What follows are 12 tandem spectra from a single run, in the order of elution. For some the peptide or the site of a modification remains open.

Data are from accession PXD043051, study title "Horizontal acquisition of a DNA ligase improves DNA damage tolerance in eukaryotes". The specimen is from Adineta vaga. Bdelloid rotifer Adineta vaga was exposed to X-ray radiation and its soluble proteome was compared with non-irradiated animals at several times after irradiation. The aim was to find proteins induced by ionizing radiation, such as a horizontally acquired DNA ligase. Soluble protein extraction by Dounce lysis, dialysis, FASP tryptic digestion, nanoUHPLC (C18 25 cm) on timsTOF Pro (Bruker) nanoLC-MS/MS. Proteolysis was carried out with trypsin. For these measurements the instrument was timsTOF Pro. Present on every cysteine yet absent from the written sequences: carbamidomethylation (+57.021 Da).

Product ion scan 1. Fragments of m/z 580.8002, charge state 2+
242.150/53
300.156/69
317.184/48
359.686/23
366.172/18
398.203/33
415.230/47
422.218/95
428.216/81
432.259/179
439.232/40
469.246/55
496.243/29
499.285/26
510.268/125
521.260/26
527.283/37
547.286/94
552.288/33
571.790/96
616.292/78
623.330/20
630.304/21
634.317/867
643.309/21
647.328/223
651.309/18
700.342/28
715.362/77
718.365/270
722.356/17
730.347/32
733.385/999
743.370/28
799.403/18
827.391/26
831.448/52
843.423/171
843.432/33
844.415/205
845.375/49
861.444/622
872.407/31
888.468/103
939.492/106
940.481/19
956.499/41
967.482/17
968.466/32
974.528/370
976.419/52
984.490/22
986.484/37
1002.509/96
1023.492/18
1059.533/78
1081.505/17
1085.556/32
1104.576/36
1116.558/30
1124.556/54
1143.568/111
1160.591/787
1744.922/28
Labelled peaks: y3+ +YTR 439.23, y4+ +A 510.27, y5+ +H 647.33, y6+ +A 718.37, y6++ 359.69, y7+ +L 831.45, y8+ +G 888.47, y9+ +N 1002.51, y10+ +G 1059.53, b8+ 722.36, y5-NH3+ 630.30, y10-H2O++ 521.26, b10-H2O+ 968.47, precursor-H2O++ 571.79
Suggested sequence: TGNGLAHAYTR
Estimated probability: 90%
Other candidates: none
Probable co-eluting peptide: GELQVSDKER, 2+, precursor 580.80. Ions: b3+ 300.16, b4+ 428.22, y3+ 432.26, b5+ 527.28, y4+ 547.29, y5+ 634.32, y6+ 733.39, y7+ 861.44, y8+ 974.53, b9+ 986.48

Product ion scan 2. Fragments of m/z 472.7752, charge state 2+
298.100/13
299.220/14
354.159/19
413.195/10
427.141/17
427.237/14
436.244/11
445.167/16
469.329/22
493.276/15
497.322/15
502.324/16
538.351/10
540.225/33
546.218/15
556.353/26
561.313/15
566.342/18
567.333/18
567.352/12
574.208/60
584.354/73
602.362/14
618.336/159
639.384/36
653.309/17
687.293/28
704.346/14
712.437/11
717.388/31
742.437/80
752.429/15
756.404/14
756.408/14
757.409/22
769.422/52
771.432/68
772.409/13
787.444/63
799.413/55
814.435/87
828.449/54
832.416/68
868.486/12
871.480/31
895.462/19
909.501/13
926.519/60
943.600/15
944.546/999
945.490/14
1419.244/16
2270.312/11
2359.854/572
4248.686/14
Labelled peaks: y4+ 561.31, y5+ +G 618.34, b5+ 497.32, b6+ +S 584.35, y6-NH3+ 757.41, y7-NH3+ 828.45, b6-H2O+ 566.34, b6-NH3+ 567.33, b7-H2O+ 752.43, a3+ 299.22, a6+ 556.35, precursor+ 944.55
Suggested sequence: VARGLSWR
Estimated probability: 90%
Other candidates: none

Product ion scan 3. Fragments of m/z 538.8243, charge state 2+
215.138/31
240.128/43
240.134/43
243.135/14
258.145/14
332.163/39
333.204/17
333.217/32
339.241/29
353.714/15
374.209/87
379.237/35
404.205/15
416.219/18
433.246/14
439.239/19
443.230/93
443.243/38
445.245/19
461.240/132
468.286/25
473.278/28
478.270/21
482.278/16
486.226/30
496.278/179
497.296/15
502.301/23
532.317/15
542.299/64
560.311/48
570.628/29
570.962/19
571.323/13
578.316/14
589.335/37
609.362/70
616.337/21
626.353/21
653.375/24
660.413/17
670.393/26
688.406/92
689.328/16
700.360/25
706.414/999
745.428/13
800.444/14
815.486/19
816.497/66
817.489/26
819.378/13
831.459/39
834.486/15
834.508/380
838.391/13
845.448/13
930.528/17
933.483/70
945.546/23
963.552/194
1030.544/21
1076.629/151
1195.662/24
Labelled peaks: y3+ +SVK 333.22, y4+ +Y 496.28, y5+ +I 609.36, y6+ +P 706.41, y6++ 353.71, y7+ +K 834.51, y8+ +E 963.55, y8++ 482.28, b2+ +LE 243.14, b4+ +KP 468.29, b7+ +IYS 831.46, b8+ +V 930.53, y4-H2O+ 478.27, y4-NH3++ 240.13, y6-H2O+ 688.41, y7-H2O+ 816.50, y7-NH3+ 817.49, y8-H2O+ 945.55, y8-H2O++ 473.28, a2+ 215.14, internal EK-H2O 240.13, internal EK 258.15, internal KPI 339.24, internal PIY 374.21, internal PIYS 461.24, internal KPIY 502.30, internal PIYSV 560.31
Suggested sequence: LEKPIYSVK
Estimated probability: 99%
Other candidates: none

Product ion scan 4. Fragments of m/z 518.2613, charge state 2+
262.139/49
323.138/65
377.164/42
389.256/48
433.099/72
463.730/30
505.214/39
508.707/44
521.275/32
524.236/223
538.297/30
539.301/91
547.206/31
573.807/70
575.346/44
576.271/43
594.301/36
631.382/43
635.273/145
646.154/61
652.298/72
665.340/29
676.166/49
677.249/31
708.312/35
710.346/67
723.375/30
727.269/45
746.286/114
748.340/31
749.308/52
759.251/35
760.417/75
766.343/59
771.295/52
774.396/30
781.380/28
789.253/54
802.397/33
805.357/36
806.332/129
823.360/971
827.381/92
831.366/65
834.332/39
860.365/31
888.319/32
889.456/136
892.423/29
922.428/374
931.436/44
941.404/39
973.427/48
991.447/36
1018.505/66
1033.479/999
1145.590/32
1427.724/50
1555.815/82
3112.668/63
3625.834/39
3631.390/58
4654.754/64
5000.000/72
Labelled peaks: y2+ +DK 262.14, y3+ +D 377.16, y4+ +F 524.24, y5+ +Q 652.30, y6+ +N 766.34, y7+ +G 823.36, y8+ +V 922.43, y5-NH3+ 635.27, y6-H2O+ 748.34, y6-NH3+ 749.31, y7-H2O+ 805.36, y7-NH3+ 806.33
Suggested sequence: IVGNQFDDK
Estimated probability: 99%
Other candidates: none

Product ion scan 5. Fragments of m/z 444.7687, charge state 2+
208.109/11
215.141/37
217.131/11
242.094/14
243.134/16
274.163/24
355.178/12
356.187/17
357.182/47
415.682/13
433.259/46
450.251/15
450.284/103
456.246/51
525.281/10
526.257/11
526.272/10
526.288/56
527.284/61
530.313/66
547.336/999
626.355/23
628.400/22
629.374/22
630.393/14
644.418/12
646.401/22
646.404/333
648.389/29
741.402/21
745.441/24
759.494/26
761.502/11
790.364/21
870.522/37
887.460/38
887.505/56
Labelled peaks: y3+ +FKR 450.28, y4+ +P 547.34, y5+ +V 646.40, y6+ +I 759.49, b2+ +EI 243.13, y3-NH3+ 433.26, y4-NH3+ 530.31, y5-NH3+ 629.37, a2+ 215.14
Suggested sequence: EIVPFKR
Estimated probability: 85%
Other candidates: none

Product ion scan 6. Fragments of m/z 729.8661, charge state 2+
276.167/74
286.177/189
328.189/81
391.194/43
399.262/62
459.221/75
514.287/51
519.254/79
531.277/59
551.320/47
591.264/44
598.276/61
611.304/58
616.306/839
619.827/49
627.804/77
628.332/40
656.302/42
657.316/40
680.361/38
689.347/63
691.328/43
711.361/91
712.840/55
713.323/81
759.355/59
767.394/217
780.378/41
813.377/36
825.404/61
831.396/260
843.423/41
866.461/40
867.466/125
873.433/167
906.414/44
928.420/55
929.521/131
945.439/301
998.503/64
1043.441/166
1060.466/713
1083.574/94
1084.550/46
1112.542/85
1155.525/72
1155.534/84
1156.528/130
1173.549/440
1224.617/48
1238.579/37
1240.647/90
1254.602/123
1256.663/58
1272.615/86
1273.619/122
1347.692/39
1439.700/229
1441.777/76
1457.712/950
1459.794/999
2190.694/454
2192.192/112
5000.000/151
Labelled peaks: y2+ +TR 276.17, y3+ +D 391.19, y5+ +GA 519.25, y6+ +P 616.31, y8+ +TN 831.40, y9+ +N 945.44, y10+ +D 1060.47, y11+ +I 1173.55, y12+ +V 1272.62, b3+ +SVV 286.18, b4+ +I 399.26, b5+ +D 514.29, b6+ +N 628.33, b8+ +TN 843.42, y7-NH3+ 713.32, y9-NH3+ 928.42, y10-NH3+ 1043.44, y11-H2O+ 1155.53, y11-NH3+ 1156.53, y12-H2O+ 1254.60, y12-H2O++ 627.80, b6-NH3+ 611.30, b8-H2O+ 825.40, internal VID 328.19, y12+ isotope 1273.62
Suggested sequence: SVVIDNTNPGADTR
Estimated probability: 99%
Other candidates: none

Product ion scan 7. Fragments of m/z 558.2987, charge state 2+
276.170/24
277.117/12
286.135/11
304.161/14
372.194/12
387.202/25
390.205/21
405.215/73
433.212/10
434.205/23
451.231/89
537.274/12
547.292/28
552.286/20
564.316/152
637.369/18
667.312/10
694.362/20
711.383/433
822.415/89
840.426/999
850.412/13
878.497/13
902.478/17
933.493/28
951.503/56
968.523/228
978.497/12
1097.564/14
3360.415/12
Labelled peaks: y2+ +ER 304.16, y3+ +F 451.23, y4+ +L 564.32, y5+ +F 711.38, y6+ +E 840.43, y7+ +K 968.52, b2+ +FK 276.17, b3+ +E 405.22, b4+ +F 552.29, y3-NH3+ 434.21, y4-NH3+ 547.29, y5-NH3+ 694.36, y6-H2O+ 822.42, y7-NH3+ 951.50, b3-H2O+ 387.20, internal EF 277.12, internal EFL-H2O 372.19, internal EFL 390.21, internal EFLF 537.27
Suggested sequence: FKEFLFER
Estimated probability: 98%
Other candidates: none

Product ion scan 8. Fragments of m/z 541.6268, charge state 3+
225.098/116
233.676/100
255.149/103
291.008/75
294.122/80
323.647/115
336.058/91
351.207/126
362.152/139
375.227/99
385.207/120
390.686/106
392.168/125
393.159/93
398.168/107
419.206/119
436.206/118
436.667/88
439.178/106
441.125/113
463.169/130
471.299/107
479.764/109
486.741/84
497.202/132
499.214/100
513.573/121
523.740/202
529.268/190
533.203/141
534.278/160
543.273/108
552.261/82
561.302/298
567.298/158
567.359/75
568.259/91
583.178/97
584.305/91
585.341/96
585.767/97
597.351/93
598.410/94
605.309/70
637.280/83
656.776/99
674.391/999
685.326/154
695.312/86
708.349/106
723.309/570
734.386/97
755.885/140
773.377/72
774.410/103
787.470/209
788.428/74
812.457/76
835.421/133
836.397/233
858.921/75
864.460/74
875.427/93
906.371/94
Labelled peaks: y3+ +LDK 375.23, y4+ +W 561.30, y5+ +L 674.39, y6+ +I 787.47, b5+ 497.20, b7+ +PE 723.31, b7++ 362.15, b8+ +L 836.40, b4-H2O+ 392.17, b4-NH3+ 393.16, a7+ 695.31
Suggested sequence: NASHSPELILWLDK
Estimated probability: 45%
Other candidates: NASHSPELIIWLDK, probability 45%
Leucine and isoleucine cannot be told apart here.

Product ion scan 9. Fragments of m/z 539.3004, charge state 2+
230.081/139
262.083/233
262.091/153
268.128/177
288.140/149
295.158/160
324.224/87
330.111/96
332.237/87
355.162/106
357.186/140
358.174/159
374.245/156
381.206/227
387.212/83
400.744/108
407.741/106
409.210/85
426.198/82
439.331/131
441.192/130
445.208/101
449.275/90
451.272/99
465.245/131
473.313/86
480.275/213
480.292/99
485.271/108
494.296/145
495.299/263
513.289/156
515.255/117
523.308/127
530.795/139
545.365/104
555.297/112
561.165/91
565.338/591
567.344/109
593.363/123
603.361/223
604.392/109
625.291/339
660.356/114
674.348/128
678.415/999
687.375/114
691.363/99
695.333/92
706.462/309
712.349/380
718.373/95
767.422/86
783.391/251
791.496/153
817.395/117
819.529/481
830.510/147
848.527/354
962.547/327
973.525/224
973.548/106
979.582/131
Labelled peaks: y4+ 494.30, y5+ +A 565.34, y6+ +L 678.42, y7+ +L 791.50, y8+ +G 848.53, b2+ +ND 230.08, y8-H2O+ 830.51, precursor-NH3++ 530.80
Suggested sequence: NDGLLAFSLK
Estimated probability: 90%
Other candidates: none

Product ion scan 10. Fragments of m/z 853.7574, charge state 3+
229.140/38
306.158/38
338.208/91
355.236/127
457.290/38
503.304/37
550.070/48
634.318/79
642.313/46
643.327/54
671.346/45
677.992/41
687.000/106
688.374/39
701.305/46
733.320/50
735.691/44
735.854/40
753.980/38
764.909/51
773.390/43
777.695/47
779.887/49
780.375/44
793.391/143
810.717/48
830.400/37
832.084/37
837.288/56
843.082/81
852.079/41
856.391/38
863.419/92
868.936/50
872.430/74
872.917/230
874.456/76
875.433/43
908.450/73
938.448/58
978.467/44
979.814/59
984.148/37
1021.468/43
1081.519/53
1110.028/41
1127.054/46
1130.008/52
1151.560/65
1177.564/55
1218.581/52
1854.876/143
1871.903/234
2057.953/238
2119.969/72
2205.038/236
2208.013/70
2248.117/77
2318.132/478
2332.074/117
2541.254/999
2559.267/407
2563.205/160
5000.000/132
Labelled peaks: y7+ 793.39, y9+ +NA 978.47, y15++ 872.43, y16+ +Q 1871.90, y17+ +W 2057.95, y18+ +F 2205.04, y19+ +I 2318.13, b3+ +QII 355.24, b5+ +FW 688.37, y15-H2O++ 863.42, y16-NH3+ 1854.88, b3-NH3+ 338.21, b5-NH3+ 671.35, b14-NH3++ 875.43, b19-H2O++ 1127.05, precursor+ 2559.27
Suggested sequence: QIIFWQWLNQSHNAGVNYANR
Estimated probability: 80%
Other candidates: none

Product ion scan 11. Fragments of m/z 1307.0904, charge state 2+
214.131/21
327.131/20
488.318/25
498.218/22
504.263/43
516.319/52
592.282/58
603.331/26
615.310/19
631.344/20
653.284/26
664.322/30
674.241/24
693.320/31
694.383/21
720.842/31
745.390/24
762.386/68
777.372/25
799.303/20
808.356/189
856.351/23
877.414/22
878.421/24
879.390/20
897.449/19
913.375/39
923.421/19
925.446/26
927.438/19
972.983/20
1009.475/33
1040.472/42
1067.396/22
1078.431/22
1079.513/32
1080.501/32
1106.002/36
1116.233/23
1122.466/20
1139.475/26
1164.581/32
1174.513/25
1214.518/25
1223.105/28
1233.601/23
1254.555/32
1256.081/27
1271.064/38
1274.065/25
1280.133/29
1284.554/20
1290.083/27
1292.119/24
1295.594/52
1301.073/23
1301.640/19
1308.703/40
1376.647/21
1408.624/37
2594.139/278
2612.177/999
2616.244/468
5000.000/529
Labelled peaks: y5+ 592.28, y6+ +T 693.32, y7+ +D 808.36, y10+ +GTI 1079.51, b5+ 516.32, b6+ +D 631.34, b8-H2O+ 923.42
Suggested sequence: LALAFDM(ox)YDYNNSGTIDTNEMAK
Estimated probability: 90%
Other candidates: none

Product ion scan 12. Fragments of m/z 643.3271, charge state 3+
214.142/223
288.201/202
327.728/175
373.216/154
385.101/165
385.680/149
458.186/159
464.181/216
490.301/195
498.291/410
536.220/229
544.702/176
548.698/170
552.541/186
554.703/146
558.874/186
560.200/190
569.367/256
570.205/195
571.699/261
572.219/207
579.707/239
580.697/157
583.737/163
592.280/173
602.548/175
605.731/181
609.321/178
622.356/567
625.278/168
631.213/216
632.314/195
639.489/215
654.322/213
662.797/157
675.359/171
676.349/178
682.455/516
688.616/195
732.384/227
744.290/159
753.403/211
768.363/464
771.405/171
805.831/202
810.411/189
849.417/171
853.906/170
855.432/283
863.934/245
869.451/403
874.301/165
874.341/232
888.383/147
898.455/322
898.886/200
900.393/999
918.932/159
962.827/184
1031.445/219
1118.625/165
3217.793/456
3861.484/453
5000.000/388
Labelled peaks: y5+ 654.32, y7+ +MD 900.39, y8+ +M 1031.45, b5+ 569.37, b6+ +I 682.46
Suggested sequence: VKLDIIQSMMDCLYAK
Estimated probability: 80%
Other candidates: none